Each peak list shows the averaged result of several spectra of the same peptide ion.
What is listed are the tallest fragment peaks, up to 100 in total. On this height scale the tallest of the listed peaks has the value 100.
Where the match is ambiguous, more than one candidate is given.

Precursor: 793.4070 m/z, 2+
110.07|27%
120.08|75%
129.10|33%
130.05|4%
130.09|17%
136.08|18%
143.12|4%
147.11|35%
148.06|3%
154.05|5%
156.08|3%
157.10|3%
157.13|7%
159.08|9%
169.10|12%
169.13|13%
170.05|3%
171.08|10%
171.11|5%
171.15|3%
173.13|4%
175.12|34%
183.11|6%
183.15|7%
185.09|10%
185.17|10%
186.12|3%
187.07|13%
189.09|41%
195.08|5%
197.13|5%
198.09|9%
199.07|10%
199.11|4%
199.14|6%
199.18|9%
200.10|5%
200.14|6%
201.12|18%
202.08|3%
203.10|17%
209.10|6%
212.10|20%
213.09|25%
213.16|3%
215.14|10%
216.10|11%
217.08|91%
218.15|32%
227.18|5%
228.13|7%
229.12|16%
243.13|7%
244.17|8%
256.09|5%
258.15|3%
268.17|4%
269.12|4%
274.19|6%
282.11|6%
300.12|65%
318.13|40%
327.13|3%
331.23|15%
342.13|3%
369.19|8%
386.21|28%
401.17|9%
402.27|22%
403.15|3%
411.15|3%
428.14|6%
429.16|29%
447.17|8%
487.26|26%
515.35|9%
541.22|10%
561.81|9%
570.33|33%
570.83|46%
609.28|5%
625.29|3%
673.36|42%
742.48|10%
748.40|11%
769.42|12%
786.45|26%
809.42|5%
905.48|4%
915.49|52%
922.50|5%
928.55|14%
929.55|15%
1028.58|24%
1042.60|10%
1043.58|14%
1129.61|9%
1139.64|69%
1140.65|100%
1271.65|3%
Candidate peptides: {"SETEPNGENLLALAK": "confident, 99%"}
Mods: none; Share of listed intensity explained: 43%; Residues the ladder does not order: S1-E2, G7-E8, N9-L10
What each peak is:
mz,ion
147.11,y1
218.15,y2
331.23,y3
402.27,y4
515.35,y5
742.48,y7
928.55,y9
1042.60,y10
1139.64,y11
570.33,y11 2+
217.08,b2
318.13,b3
447.17,b4
129.10,y1-H2O
130.09,y1-NH3
200.14,y2-H2O
201.12,y2-NH3
561.81,y11-NH3 2+
199.07,b2-H2O
300.12,b3-H2O
429.16,b4-H2O
189.09,a2
269.12,PNG internal
625.29,PNGENL internal
570.83,y11 2+ isotope
929.55,y9 isotope

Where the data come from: Sample species: Escherichia coli. Acquired with HCD fragmentation.